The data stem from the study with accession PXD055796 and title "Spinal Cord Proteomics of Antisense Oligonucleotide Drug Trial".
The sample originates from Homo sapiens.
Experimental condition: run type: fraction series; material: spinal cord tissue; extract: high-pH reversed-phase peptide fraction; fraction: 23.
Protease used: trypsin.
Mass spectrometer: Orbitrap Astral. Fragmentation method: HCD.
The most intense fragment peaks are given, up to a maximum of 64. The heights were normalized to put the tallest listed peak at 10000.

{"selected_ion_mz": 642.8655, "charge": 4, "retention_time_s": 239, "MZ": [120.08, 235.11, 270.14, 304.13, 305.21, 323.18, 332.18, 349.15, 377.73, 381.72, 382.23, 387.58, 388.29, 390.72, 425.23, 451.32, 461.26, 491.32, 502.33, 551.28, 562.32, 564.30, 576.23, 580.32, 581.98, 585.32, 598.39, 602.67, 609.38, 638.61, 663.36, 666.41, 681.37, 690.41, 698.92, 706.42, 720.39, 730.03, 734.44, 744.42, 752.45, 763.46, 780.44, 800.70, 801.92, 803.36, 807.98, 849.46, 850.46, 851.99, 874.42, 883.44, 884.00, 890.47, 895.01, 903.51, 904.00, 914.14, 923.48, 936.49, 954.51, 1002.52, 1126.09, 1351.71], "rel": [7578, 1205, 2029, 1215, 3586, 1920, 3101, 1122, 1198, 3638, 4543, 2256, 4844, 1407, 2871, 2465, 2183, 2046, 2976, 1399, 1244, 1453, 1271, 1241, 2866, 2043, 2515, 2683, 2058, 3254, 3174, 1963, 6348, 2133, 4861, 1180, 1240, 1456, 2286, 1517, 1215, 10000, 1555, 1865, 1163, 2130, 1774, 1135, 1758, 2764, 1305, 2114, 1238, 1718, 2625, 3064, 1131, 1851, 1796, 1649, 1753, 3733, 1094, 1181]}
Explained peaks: y1 +K[TMTpro] (451.32), y3 +SA (609.38), y4 +G (666.41), y5 +P (763.46), y5^2+ (382.23), y6^2+ +K[TMTpro] (598.39), y8^2+ +NS (698.92), y9^2+ +A (734.44), y10^2+ +F (807.98), y12^2+ +SS (895.01), b3 +[TMTpro]-SST (580.32), b4 +T (681.37), b5 +V (780.44), b7 +SS (954.51), b12^2+ (903.51), y8-17^2+ (690.41), b2-18 (461.26), b3-18 (562.32), b4-18 (663.36), b6-18 (849.46), b7-18 (936.49), a5 (752.45), p-17^4+ (638.61), int. SF (235.11), imm(F) (120.08), tag ion (305.21)
Best match: [TMTpro]-SSTTVSSFANSK[TMTpro]PGSAK[TMTpro] - 0.99
Chemical formula: C93[13C]21H189N23[15N]6O36
Mass error: -1.9 ppm
Cleavages seen: 11 of 16
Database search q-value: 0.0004
Organism: Homo sapiens
Order not shown by the fragments: S1-T3, N10-S11, S15-A16